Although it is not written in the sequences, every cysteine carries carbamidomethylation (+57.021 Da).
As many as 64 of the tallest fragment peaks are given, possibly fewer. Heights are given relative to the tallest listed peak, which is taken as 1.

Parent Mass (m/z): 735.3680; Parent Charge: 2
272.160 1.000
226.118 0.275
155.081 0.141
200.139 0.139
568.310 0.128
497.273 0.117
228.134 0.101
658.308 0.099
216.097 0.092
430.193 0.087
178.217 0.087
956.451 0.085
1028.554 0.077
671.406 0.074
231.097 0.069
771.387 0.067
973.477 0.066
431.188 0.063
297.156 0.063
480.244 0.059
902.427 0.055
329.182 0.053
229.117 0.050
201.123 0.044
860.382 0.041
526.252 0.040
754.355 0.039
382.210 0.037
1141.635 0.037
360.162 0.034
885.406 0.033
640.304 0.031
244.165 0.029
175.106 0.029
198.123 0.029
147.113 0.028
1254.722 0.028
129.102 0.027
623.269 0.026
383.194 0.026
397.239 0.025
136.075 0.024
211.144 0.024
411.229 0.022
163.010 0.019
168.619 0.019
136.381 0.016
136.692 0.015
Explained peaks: 175.106: y2 | 272.160: y3 | 497.273: y5 | 568.310: y6 | 228.134: b2 | 430.193: b4 | 658.308: b6 | 771.387: b7 | 902.427: b8 | 382.210: y4-18 | 383.194: y4-17 | 480.244: y5-17 | 297.156: b3-18 | 526.252: b5-17 | 754.355: b7-17 | 885.406: b8-17 | 200.139: a2 | 155.081: internal PG | 198.123: internal PQ-28 | 201.123: internal LS | 226.118: internal PQ | 229.117: internal DI
Best candidate: NLSDIDLMAPQPGV
Confidence: firm
Runners-up: none found
Elemental formula: C63H104N16O22S; Calculated mass: 1468.7232 Da; Precursor mass error: -1.2 ppm; Intensity explained: 70%; Protein match: Mitochondrial import receptor subunit TOM6 homolog (TOMM6, Q96B49); Protein positions: 61-74; Species: Homo sapiens

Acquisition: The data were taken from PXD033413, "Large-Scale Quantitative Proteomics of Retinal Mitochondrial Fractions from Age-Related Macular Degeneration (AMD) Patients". The biological source of the sample is Homo sapiens. Conditions of this sample: material: retinal pigment epithelium, organelle-enriched fraction; clinical group: early AMD (Minnesota Grading System stage 2). The protein sample was treated with trypsin for digestion. What were the spectra measured on? Orbitrap Fusion Lumos.